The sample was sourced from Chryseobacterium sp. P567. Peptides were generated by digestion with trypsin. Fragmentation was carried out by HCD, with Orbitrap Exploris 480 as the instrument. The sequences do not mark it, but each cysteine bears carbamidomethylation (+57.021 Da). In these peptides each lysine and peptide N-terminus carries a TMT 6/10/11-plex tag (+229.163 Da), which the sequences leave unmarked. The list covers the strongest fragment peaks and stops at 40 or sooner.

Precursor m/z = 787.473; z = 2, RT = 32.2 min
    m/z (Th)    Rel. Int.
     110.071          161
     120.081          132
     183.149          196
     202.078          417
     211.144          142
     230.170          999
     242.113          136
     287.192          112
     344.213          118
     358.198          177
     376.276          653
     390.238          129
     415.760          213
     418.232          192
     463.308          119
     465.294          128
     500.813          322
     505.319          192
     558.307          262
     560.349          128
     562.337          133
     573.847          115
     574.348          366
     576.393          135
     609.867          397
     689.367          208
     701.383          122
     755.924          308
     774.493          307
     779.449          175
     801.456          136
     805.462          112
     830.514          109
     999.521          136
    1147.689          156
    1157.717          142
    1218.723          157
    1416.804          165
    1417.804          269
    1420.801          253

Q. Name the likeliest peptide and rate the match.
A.
1. GMPVSVPVTTK (prob. 0.98)

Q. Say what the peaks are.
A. 230.170 [tag ion], 376.276 [y1], 774.493 [y5], 418.232 [b2], 390.238 [a2], 701.383 [b5], 287.192 [b1]

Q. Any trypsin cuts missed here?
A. None were missed.